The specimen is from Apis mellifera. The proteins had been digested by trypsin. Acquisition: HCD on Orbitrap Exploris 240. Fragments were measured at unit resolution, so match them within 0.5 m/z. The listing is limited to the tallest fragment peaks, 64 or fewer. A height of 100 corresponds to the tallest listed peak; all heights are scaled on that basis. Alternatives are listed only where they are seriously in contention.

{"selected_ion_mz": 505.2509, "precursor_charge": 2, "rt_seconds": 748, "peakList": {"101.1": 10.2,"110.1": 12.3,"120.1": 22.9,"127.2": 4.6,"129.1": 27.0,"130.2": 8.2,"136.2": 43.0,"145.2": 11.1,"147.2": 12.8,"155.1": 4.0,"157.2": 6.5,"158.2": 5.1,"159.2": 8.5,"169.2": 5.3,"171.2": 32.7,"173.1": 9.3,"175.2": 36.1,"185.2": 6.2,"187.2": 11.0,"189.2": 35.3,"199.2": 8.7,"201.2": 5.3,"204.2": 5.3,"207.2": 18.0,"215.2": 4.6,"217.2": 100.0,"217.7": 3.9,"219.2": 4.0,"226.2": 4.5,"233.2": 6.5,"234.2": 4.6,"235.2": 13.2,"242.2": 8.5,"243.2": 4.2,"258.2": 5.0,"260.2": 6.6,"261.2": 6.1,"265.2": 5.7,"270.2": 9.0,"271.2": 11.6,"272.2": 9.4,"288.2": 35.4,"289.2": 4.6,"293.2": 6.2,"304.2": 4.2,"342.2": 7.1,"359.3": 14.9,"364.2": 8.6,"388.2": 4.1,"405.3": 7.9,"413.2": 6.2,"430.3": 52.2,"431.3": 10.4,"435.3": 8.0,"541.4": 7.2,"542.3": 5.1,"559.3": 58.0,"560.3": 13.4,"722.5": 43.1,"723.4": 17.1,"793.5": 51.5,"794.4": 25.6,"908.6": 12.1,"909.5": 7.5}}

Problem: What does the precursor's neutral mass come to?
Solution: 1008.487 Da; that is (m/z − 1.00728) times 2.

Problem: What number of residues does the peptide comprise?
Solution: The peptide is 9 residues long.

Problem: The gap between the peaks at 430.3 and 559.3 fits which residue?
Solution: Gap of 129.0 observed, consistent with residue mass 129.0 for glutamate (E).

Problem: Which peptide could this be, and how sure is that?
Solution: TDAYEAAIR (very strong)

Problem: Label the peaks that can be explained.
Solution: Y immonium = 136.2, y1-H2O = 157.2, y1 = 175.2, a2 = 189.2, b2-H2O = 199.2, b2 = 217.2, a3 = 260.2, b3-H2O = 270.2, y2 or b3 = 288.2, y3 = 359.3, y4-NH3 = 413.2, y4 = 430.3, y4 13C = 431.3, y5-H2O = 541.4, y5 = 559.3, y5 13C = 560.3, y6 = 722.5, y6 13C = 723.4, y7 = 793.5, y7 13C = 794.4, y8 = 908.6, y8 13C = 909.5

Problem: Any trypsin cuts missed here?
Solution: Missed sites: 0.